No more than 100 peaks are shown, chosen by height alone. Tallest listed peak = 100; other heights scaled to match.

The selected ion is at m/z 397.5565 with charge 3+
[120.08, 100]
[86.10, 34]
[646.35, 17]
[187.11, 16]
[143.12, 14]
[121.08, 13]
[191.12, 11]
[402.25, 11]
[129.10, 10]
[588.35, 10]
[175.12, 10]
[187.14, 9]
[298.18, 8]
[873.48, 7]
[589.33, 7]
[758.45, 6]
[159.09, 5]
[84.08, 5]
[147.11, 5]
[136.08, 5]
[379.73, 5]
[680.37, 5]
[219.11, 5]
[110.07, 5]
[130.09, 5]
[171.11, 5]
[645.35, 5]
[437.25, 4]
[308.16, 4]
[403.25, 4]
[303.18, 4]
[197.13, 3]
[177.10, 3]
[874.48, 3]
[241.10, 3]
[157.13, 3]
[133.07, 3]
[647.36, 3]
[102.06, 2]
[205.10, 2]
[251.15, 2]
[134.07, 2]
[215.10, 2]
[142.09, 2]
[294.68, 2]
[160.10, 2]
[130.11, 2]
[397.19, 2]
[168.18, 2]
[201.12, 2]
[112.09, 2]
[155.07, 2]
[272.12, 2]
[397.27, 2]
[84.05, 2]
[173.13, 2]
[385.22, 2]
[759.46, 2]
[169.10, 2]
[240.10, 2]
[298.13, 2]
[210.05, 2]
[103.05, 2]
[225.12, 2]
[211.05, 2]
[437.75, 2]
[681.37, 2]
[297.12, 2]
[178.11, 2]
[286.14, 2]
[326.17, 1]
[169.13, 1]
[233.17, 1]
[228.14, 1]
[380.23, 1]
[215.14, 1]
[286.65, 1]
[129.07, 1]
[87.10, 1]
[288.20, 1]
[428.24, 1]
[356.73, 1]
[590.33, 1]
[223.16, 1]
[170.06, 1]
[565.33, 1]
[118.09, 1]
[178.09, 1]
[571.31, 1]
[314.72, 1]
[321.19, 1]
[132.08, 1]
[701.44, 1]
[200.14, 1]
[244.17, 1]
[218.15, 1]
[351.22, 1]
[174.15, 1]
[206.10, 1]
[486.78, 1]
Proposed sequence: FAVDGLK(cm)VQR
Match confidence: fair, 75%
Labelled peaks: immonium Q-NH3 84.05; immonium L/I 86.10; immonium L/I isotope 87.10; immonium R-NH3 112.09; immonium F 120.08; immonium F isotope 121.08; internal AV-CO 143.12; internal AV 171.11; y1 175.12; internal VD-CO 187.11; a2 191.12; internal VQ-CO 200.14; internal VD 215.10; b2 219.11; internal VQ 228.14; internal VDG 272.12; y4++ 294.68; y2 303.18; y5++ 351.22; y6++ 379.73; y6++ isotope 380.23; y3-NH3 385.22; y3 402.25; y3 isotope 403.25; y7-H2O++ 428.24; y7++ 437.25; y7++ isotope 437.75; y8++ 486.78; y4-NH3 571.31; y4 588.35; y5 701.44; y6 758.45; y6 isotope 759.46; y7 873.48; y7 isotope 874.48

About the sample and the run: The study's record names Caenorhabditis elegans and Homo sapiens. Digestion protease: trypsin. The mass spectrometer used was Q Exactive HF, with HCD as the fragmentation method.